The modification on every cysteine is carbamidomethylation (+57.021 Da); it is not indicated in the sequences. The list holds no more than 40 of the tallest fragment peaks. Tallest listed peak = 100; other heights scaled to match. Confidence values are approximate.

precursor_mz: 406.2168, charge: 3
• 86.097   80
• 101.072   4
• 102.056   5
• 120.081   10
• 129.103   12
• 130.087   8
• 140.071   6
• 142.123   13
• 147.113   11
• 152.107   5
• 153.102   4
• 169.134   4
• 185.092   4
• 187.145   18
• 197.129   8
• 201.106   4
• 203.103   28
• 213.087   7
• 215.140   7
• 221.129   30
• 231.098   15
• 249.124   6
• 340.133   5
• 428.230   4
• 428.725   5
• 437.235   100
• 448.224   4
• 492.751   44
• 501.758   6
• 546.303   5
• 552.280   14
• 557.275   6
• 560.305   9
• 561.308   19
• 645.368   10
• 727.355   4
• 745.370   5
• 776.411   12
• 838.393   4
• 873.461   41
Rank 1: LTEPMVRNEK
ID confidence: secure
Molecular formula: C51H89N15O17S
Theoretical neutral mass: 1215.6282 Da
Neutral mass: 1215.629 Da
Order not shown by the fragments: R7-E9
Fragment matches:
• 86.097   80 [imm L/I]
• 101.072   4 [?]
• 102.056   5 [imm E]
• 120.081   10 [?]
• 129.103   12 [y1-18]
• 130.087   8 [y1-17]
• 140.071   6 [?]
• 142.123   13 [?]
• 147.113   11 [y1]
• 152.107   5 [?]
• 153.102   4 [?]
• 169.134   4 [?]
• 185.092   4 [?]
• 187.145   18 [a2]
• 197.129   8 [b2-18]
• 201.106   4 [?]
• 203.103   28 [int TE-28]
• 213.087   7 [int TE-18]
• 215.140   7 [b2]
• 221.129   30 [?]
• 231.098   15 [int TE]
• 249.124   6 [?]
• 340.133   5 [?]
• 428.230   4 [y7-18^2]
• 428.725   5 [y7-17^2]
• 437.235   100 [y7^2]
• 448.224   4 [?]
• 492.751   44 [y8-18^2]
• 501.758   6 [y8^2]
• 546.303   5 [y4]
• 552.280   14 [y9^2]
• 557.275   6 [?]
• 560.305   9 [?]
• 561.308   19 [?]
• 645.368   10 [y5]
• 727.355   4 [int PMVRNE]
• 745.370   5 [?]
• 776.411   12 [y6]
• 838.393   4 [?]
• 873.461   41 [y7]

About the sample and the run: Species: Mus musculus. Digested with trypsin. Instrument: Q Exactive (fragmentation by HCD).